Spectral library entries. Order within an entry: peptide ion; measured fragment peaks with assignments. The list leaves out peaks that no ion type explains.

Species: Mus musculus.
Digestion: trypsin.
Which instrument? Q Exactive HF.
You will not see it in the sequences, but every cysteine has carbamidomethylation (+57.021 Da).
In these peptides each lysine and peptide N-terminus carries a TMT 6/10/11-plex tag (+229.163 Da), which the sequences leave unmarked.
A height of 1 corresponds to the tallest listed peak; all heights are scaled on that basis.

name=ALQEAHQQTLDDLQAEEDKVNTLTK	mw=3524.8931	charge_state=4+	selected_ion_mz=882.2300
Ion m/z	norm. int.	Ion
101.072	0.13	Q immonium
110.072	1.00	H immonium
209.104	0.08	internal-AH
230.171	0.72	whole tag
257.125	0.05	internal-QQ
266.125	0.11	internal-HQ
273.213	0.05	a1
301.208	0.15	b1
337.163	0.05	internal-AHQ
376.276	0.26	y1
414.292	0.18	b2
440.248	0.29	b6^2
477.324	0.21	y2
504.278	0.41	b7^2
514.358	0.05	a3
542.351	0.26	b3
559.796	0.05	b8-NH3^2
568.309	0.21	b8^2
590.408	0.09	y3
609.826	0.21	b9-H2O^2
618.831	0.05	b9^2
631.417	0.32	y7^2
643.399	0.12	a4
671.394	0.74	b4
688.930	0.06	y8^2
691.457	0.11	y4
714.437	0.13	a5
724.369	0.05	b11-NH3^2
732.887	0.07	b11^2
742.432	0.93	b5
753.452	0.07	y9^2
781.889	0.05	b12-NH3^2
790.401	0.05	b12^2
805.500	0.18	y5
817.973	0.06	y10^2
851.496	0.13	a6
853.494	0.10	y11^2
879.491	0.24	b6
904.569	0.09	y6
908.515	0.04	y12-H2O^2
909.012	0.08	y12-NH3^2
917.522	0.07	y12^2
974.065	0.20	y13^2
1007.549	0.06	b7
1031.579	0.10	y14^2
1089.090	0.05	y15^2
P(correct): 90%

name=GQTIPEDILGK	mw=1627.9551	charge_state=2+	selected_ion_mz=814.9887
Ion m/z	norm. int.	Ion
101.072	0.01	Q immonium
199.108	0.01	internal-PE-CO
227.103	0.04	internal-PE
230.171	0.71	whole tag
259.197	0.05	a1
287.192	0.18	b1
342.130	0.32	internal-PED
376.276	0.23	y1
387.256	0.17	a2
415.251	0.45	b2
433.298	0.42	y2
455.215	0.13	internal-IPED
488.305	0.39	a3
498.289	0.15	b3-H2O
516.299	1.00	b3
546.383	0.28	y3
568.299	0.04	internal-PEDIL
601.389	0.38	a4
611.373	0.11	b4-H2O
629.384	0.52	b4
659.467	0.32	y4
774.494	0.14	y5
806.474	0.02	precursor-NH3^2
855.480	0.06	b6
903.536	0.05	y6
953.485	0.04	b7-NH3
970.507	0.29	b7
982.579	0.01	y7-H2O
1000.591	0.69	y7
1083.592	0.04	b8
1113.669	0.04	y8
1196.674	0.04	b9
1214.721	0.02	y9
P(correct): 99%

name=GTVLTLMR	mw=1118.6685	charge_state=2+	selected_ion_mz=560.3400
Ion m/z	norm. int.	Ion
104.053	0.10	M immonium
112.087	0.07	R-NH3 immonium
158.093	0.17	y1-NH3
175.119	0.58	y1
187.144	0.05	internal-LT-CO
201.124	0.04	internal-TV
215.139	0.05	internal-LT
230.171	1.00	whole tag
287.193	0.06	b1
289.133	0.15	y2-NH3
306.160	0.05	y2
360.246	0.06	a2
388.240	0.20	b2
419.244	0.04	y3
459.314	0.13	a3
487.308	0.48	b3
520.292	0.05	y4
572.399	0.09	a4
600.393	0.39	b4
615.368	0.04	y5-H2O
616.352	0.04	y5-NH3
633.376	0.04	y5
673.446	0.09	a5
683.425	0.20	b5-H2O
701.441	0.35	b5
732.443	0.04	y6
796.514	0.04	b6-H2O
814.524	0.07	b6
833.492	0.03	y7
P(correct): 90%

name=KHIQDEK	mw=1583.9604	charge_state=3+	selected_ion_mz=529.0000
Ion m/z	norm. int.	Ion
101.072	0.03	Q immonium
110.072	0.32	H immonium
230.171	1.00	whole tag
294.218	0.14	b1^2
362.748	0.45	b2^2
376.276	0.28	y1
419.290	0.09	b3^2
483.319	0.06	b4^2
487.310	0.07	y2-H2O
505.319	0.29	y2
540.833	0.14	b5^2
559.435	0.05	a1
587.431	0.15	b1
620.348	0.18	y3
696.493	0.05	a2
724.487	0.07	b2
730.394	0.03	y4-H2O
731.382	0.09	y4-NH3
748.407	0.23	y4
861.491	0.09	y5
998.549	0.10	y6
P(correct): 90%

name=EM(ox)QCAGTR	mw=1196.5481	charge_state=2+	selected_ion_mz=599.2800
Ion m/z	norm. int.	Ion
101.072	0.03	Q immonium
112.088	0.11	R-NH3 immonium
158.093	0.14	y1-NH3
175.119	0.42	y1
230.171	0.36	whole tag
259.141	0.06	y2-NH3
316.162	0.03	y3-NH3
331.218	0.26	a1
359.213	0.10	b1
404.224	0.04	y4
442.250	0.04	b2-CH4SO
564.256	0.04	y5
567.283	1.00	precursor-CH4SO^2
570.308	0.05	b3-CH4SO
634.306	0.03	b3
692.314	0.04	y6
730.342	0.14	b4-CH4SO
775.352	0.25	y7-CH4SO
801.378	0.05	b5-CH4SO
858.398	0.11	b6-CH4SO
P(correct): 90%

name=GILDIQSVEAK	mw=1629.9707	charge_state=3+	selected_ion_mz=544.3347
Ion m/z	norm. int.	Ion
101.072	0.10	Q immonium
102.056	0.04	E immonium
201.124	0.06	internal-LD-CO
229.119	0.03	internal-LD
230.171	0.47	whole tag
242.150	0.03	internal-IQ
287.192	0.08	b1
372.282	0.07	a2
376.276	0.45	y1
400.277	0.17	b2
447.314	0.25	y2
513.361	0.11	b3
558.347	0.06	y3-H2O
576.356	0.24	y3
628.388	1.00	b4
675.424	0.05	y4
741.474	0.10	b5
762.459	0.08	y5
869.529	0.04	b6
938.554	0.06	b7-H2O
P(correct): 99%